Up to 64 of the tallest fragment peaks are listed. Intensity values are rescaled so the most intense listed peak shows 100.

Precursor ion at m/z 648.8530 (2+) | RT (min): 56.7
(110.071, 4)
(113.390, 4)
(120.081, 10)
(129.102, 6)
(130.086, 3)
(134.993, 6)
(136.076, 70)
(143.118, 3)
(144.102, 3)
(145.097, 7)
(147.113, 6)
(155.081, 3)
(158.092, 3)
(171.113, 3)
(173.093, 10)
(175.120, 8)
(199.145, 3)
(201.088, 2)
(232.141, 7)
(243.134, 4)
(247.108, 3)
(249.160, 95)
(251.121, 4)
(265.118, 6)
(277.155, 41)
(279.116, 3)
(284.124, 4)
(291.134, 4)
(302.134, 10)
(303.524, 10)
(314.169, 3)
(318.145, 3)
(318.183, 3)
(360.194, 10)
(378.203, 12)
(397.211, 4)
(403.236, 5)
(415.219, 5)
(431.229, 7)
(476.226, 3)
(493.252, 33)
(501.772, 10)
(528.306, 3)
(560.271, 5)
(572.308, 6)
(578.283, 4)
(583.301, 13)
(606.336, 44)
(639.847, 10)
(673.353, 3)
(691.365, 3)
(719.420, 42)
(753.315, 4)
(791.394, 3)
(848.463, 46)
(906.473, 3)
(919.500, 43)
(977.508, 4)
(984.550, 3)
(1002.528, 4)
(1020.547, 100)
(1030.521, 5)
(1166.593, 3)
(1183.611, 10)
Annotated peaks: 175.120 is y1, 232.141 is y2, 493.252 is y4, 606.336 is y5, 719.420 is y6, 848.463 is y7, 919.500 is y8, 1020.547 is y9, 1183.611 is y10, 277.155 is b2, 378.203 is b3, 578.283 is b5, 691.365 is b6, 158.092 is y1-NH3, 476.226 is y4-NH3, 1002.528 is y9-H2O, 501.772 is y9-H2O 2+, 1166.593 is y10-NH3, 583.301 is y10-H2O 2+, 360.194 is b3-H2O, 431.229 is b4-H2O, 560.271 is b5-H2O, 673.353 is b6-H2O, 249.160 is a2, 639.847 is p-H2O 2+, 145.097 is TA-CO internal, 155.081 is TA-H2O internal, 173.093 is TA internal, 201.088 is AE internal, 243.134 is EL internal, 247.108 is YT-H2O internal, 265.118 is YT internal, 284.124 is TAE-H2O internal, 302.134 is TAE internal, 314.169 is AEL internal, 415.219 is TAEL internal, 120.081 is F immonium, 136.076 is Y immonium
Proposed peptides:
1. LYTAELLNFGR (prob. 99%)
Molecular formula: C60H93N15O17
Theoretical neutral mass: 1295.6874 Da
Mass error: +3.1 ppm
Matched intensity: 87%
Cleavages seen: 9 of 10
From protein: Argininosuccinate lyase (argH, A0ABT6TUH2)
Position in protein: 210-220

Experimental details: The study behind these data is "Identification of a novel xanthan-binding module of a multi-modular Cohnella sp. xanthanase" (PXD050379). Sample organism: Cohnella sp. Culture supernatants in LDS buffer, short NuPAGE run, in-gel trypsin digestion; nanoLC C18 110 min gradient on Q Exactive HF-X, positive DDA HCD; MaxQuant LFQ. Protease used: trypsin. Tandem mass spectra were obtained by HCD.